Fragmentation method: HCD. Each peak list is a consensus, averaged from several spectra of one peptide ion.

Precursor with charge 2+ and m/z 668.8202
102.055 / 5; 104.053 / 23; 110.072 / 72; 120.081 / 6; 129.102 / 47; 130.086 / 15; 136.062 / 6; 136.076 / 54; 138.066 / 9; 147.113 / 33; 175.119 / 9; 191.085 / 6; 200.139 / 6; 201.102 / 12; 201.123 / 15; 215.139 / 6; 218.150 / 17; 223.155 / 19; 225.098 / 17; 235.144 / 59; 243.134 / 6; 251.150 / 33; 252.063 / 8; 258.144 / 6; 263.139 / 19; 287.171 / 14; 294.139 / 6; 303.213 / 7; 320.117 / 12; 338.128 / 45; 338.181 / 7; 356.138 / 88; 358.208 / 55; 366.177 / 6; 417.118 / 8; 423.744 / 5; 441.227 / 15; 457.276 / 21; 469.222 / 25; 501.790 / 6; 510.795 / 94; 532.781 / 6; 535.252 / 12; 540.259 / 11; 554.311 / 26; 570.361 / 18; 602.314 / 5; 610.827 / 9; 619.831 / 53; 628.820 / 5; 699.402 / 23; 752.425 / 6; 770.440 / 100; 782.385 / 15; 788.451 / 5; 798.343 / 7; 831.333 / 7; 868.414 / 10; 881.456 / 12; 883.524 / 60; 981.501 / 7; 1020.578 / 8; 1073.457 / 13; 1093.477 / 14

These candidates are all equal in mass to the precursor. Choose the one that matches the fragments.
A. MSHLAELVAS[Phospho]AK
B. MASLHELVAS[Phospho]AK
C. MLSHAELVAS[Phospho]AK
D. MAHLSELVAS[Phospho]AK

Answer: A
Looking at matched b and y ions, we get 10 for A, 6 for B, 8 for C and 6 for D.

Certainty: near certain
Ions assigned:
ion	m/z
y1 +K	147.11
y2 +A	218.15
y8	868.41
y9 +L	981.50
b3 +MSH	356.14
b4 +L	469.22
b5 +A	540.26
b7 +EL	782.39
b8 +V	881.46
b8(2+)	441.23
y1-H2O	129.10
y1-NH3	130.09
y2-H2O	200.14
y2-NH3	201.12
y3-H3PO4	287.17
y4-H3PO4	358.21
y5-H3PO4	457.28
y6-H3PO4	570.36
y7-H3PO4	699.40
y8-H3PO4	770.44
y9-H3PO4	883.52
y10-H3PO4	1020.58
y10-H3PO4(2+)	510.80
y11-H3PO4(2+)	554.31
b3-H2O	338.13
a2	191.09
parent-H3PO4(2+)	619.83
int EL-CO	215.14
int HL-CO	223.16
int SH	225.10
int EL	243.13
int HL	251.15
int SHL	338.18
imm E	102.06
imm M	104.05
imm H	110.07